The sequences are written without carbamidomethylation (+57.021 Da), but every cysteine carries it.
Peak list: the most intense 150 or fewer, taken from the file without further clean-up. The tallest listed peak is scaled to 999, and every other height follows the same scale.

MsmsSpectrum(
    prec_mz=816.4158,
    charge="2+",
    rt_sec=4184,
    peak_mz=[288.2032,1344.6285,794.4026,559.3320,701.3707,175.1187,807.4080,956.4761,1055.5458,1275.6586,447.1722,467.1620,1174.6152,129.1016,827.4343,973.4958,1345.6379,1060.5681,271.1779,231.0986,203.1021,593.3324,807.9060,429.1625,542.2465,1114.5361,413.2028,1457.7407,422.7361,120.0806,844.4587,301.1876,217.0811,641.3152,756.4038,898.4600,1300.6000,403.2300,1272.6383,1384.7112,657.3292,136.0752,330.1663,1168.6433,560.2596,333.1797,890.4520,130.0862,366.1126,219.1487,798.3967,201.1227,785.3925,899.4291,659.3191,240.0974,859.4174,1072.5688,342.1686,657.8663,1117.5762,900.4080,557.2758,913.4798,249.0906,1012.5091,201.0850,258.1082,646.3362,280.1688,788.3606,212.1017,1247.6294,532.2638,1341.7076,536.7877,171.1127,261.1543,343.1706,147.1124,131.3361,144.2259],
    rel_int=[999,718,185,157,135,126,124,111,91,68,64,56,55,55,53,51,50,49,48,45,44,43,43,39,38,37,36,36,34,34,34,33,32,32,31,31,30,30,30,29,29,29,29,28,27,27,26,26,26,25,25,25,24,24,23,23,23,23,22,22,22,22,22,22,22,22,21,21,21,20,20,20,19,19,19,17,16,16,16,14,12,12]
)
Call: TESELVEAVDRDLR (0.99)
Explained intensity: 73%
Source protein: Protoporphyrinogen oxidase (KIW84_064321, A0A9D5A5Z7)
Taxon: Pisum sativum
Observed mass: 1630.817 Da
Order not shown by the fragments: T1-E2, V9-D10
Interpreted peaks:
171.1127,int AV
175.1187,y1
201.0850,int EA
203.1021,a2
217.0811,int ES
231.0986,b2
271.1779,y2-NH3
288.2032,y2
330.1663,int SEL
403.2300,y3
422.7361,y7²⁺
429.1625,b4-H2O
447.1722,b4
532.2638,a5
536.7877,y9²⁺
542.2465,b5-H2O
559.3320,y4
560.2596,b5
593.3324,y10²⁺
641.3152,b6-H2O
657.3292,y5-NH3
657.8663,y11²⁺
659.3191,b6
701.3707,y12²⁺
756.4038,y6-NH3
788.3606,b7
807.4080,parent-H2O²⁺
807.9060,parent-H2O²⁺ isotope
827.4343,y7-NH3
844.4587,y7
859.4174,b8
956.4761,y8-NH3
973.4958,y8
1055.5458,y9-NH3
1072.5688,y9
1168.6433,y10-NH3
1344.6285,b12
1345.6379,b12 isotope
1384.7112,y12-NH3
1457.7407,b13

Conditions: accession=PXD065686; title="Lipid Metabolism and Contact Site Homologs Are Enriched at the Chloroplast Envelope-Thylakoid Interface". Source species: Lathyrus oleraceus. The study asks how lipids move from the chloroplast envelope to the thylakoid membrane, testing for direct membrane contacts. Pea chloroplast membranes were split into inner envelope and thylakoid fractions and then separated on continuous sucrose gradients. Serial gradient fractions were profiled by proteomics to find proteins enriched in an intermediate-density membrane population. Recorded for this sample: material: chloroplast membrane fraction; extract: sucrose gradient membrane fraction, in-gel tryptic digest. The digest was prepared with trypsin. Measured on Orbitrap Eclipse.